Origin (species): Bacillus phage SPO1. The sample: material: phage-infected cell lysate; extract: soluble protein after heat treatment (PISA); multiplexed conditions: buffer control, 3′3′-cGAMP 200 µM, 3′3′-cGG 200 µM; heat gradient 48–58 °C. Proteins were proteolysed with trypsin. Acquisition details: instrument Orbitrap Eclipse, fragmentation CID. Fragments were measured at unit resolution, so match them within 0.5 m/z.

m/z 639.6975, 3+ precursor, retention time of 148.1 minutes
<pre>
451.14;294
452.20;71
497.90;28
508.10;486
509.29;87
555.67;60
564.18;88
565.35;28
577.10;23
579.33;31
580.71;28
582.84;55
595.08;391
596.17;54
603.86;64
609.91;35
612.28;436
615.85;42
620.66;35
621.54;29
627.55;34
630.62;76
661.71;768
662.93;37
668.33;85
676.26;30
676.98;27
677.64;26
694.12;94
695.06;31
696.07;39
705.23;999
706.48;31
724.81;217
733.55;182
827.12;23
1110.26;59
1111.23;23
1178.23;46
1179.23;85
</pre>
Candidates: {"(tmtpro)-EEGLYVDIVSGK(tmtpro)": "99%"}
Mods: a TMTpro tag on the N-terminus and a TMTpro tag on K12
Calculated monoisotopic mass: 1916.0752 Da
Observed mass: 1916.071 Da
Peaks accounted for:
705.23: b10^2
661.71: b9^2
508.10: y2
612.28: b8^2
595.08: y3
451.14: y1
724.81: b11-H2O^2
694.12: y4
509.29: y2 M+1
452.20: y1 M+1
555.67: b7^2
1110.26: b7
596.17: y3 M+1
695.06: y4 M+1
676.26: y4-H2O
677.64: y10^2
577.10: y3-H2O
1111.23: b7 M+1